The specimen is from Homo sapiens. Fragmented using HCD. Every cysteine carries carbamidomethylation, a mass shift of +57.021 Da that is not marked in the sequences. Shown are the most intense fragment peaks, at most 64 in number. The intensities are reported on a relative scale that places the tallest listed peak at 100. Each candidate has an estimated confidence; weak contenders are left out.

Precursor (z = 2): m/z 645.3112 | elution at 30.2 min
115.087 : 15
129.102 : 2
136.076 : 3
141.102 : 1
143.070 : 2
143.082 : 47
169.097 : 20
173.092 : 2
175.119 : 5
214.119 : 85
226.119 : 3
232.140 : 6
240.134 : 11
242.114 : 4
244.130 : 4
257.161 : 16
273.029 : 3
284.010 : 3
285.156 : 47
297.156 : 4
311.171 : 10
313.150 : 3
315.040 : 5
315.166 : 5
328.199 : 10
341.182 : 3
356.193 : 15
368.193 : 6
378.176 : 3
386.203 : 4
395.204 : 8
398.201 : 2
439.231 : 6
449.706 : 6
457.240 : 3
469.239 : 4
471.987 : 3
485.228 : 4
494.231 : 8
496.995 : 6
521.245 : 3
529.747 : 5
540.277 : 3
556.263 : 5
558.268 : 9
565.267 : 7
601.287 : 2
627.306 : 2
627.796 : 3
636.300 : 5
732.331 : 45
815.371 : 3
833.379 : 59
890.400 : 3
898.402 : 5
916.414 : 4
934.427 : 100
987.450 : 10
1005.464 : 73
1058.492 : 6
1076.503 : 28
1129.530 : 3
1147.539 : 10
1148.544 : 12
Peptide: AAAAATTSSYYGR
Confidence: very strong
PTMs: none | Mass error: +2.4 ppm | Intensity explained: 83% | Neutral mass: 1288.608 Da
Fragment annotation: {"115.087": "a2", "136.076": "imm Y", "143.082": "b2", "173.092": "int AT", "175.119": "y1", "214.119": "b3", "226.119": "int AAT-H2O", "232.140": "y2", "244.130": "int AAT", "257.161": "a4", "285.156": "b4", "315.166": "int AAAT", "328.199": "a5", "356.193": "b5", "378.176": "y3-NH3", "395.204": "y3", "439.231": "b6-H2O", "457.240": "b6", "494.231": "y9-H2O^2", "529.747": "y10-H2O^2", "540.277": "b7-H2O", "558.268": "y4", "565.267": "y11-H2O^2", "627.306": "b8-H2O", "636.300": "precursor-H2O^2", "732.331": "y6", "815.371": "y7-H2O", "833.379": "y7", "916.414": "y8-H2O", "934.427": "y8", "987.450": "y9-H2O", "1005.464": "y9", "1076.503": "y10", "1129.530": "y11-H2O", "1147.539": "y11", "1148.544": "y11 isotope"}